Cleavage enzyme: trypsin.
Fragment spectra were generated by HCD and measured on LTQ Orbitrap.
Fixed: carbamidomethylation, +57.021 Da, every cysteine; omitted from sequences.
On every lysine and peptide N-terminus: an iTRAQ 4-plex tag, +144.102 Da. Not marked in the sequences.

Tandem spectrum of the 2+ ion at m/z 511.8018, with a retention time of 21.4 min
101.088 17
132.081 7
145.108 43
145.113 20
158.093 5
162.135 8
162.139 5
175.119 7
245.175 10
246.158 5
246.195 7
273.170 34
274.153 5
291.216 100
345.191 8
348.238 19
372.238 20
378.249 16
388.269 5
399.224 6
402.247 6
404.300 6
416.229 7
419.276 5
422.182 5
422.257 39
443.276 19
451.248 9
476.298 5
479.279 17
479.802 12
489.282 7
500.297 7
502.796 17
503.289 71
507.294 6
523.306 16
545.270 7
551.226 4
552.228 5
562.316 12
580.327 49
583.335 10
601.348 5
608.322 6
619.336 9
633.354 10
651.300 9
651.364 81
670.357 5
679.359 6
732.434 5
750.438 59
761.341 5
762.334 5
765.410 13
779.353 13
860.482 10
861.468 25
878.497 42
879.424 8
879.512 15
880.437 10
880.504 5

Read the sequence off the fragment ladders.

At charge 2+, a precursor m/z of 511.8018 gives a neutral mass of 1021.589 Da.

The y-ion series, read from the C-terminus, with a start of 19.018 (water plus a proton):
y1 291.216: +272.198 = K(+144.10)
y2 422.257: +131.041 = M
y3 523.306: +101.049 = T
y4 580.327: +57.021 = G
y5 651.364: +71.037 = A
y6 750.438: +99.074 = V
Between the last y ion and the whole peptide (MH+): 272.16 = Q with the terminal +144.10

In the b series, reading runs from the N-terminus and begins at a proton (1.007):
b1 273.170: +272.163 = Q with the terminal +144.10
b2 372.238: +99.068 = V
b3 443.276: +71.038 = A
b4 500.297: +57.021 = G
b5 601.348: +101.051 = T
Step from the final b ion to the whole peptide (MH+ - H2O): 403.24 = perhaps K(+144.10) + M (order unknown)

Answer: the peptide is QVAGTMK, with calculated mass 1021.583 Da.

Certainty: good, 90%
Assignments: 291.22 [y1] | 651.36 [y5] | 503.29 [precursor-NH3 2+] | 750.44 [y6] | 580.33 [y4] | 422.26 [y2] | 273.17 [b1] | 372.24 [b2] | 443.28 [b3] | 502.80 [precursor-H2O 2+] | 523.31 [y3] | 562.32 [y4-H2O] | 245.18 [a1] | 583.34 [b5-H2O] | 633.35 [y5-H2O] | 500.30 [b4] | 601.35 [b5]